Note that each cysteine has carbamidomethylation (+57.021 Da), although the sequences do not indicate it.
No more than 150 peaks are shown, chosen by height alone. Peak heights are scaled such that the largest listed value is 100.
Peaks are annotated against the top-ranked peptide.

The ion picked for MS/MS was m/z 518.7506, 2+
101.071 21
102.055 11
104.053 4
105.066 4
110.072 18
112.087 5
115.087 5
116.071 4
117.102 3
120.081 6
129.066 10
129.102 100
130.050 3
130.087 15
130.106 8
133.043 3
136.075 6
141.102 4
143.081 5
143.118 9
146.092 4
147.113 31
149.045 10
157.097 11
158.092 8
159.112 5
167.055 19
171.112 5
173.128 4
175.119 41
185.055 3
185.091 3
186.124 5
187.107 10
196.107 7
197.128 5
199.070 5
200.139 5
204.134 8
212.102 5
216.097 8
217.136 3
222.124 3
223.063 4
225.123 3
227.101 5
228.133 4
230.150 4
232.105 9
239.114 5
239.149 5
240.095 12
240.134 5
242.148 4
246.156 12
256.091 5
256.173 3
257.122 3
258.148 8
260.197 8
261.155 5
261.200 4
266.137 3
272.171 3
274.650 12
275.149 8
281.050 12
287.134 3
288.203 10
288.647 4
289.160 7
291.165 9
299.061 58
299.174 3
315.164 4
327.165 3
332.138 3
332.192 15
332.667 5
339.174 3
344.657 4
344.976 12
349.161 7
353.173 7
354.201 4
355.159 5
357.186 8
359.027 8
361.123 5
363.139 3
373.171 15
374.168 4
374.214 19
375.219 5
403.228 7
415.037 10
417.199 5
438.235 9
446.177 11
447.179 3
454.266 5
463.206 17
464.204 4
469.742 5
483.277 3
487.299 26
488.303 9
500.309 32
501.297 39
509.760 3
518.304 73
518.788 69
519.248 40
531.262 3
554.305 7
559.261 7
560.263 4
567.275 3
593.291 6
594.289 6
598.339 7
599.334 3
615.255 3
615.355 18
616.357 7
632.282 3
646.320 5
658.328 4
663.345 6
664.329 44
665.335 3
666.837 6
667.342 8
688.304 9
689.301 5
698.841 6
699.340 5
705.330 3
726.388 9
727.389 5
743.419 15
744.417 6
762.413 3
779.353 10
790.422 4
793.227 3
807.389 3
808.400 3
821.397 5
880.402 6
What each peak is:
147.113 → y1
204.134 → y2
291.165 → y3
438.235 → y4
567.275 → y5
664.329 → y6
332.667 → y6++
779.353 → y7
880.402 → y8
157.097 → b1
373.171 → b3
130.087 → y1-NH3
186.124 → y2-H2O
187.107 → y2-NH3
646.320 → y6-H2O
240.134 → b2-H2O
355.159 → b3-H2O
227.101 → b4-NH3++
129.102 → a1
230.150 → a2
374.168 → internal PEF
102.055 → immonium E
120.081 → immonium F
130.106 → a1 M+1
665.335 → y6 M+1
Proposed peptide: [Formyl]-KTDPEFSGK (low, 50%) / K[Formyl]TDPEFSGK (low, 40%)
The site of the modification is ambiguous.
Source protein: G protein-regulated inducer of neurite outgrowth 1 (Gprin1, Q3UNH4)
Organism: Mus musculus

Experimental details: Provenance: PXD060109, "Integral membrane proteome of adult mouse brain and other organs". Sample species: Mus musculus. Recorded for this sample: genotype: wild type; material: forebrain; extract: integral membrane fraction (carbonate-extracted); time: adult. Protease for the digest: trypsin.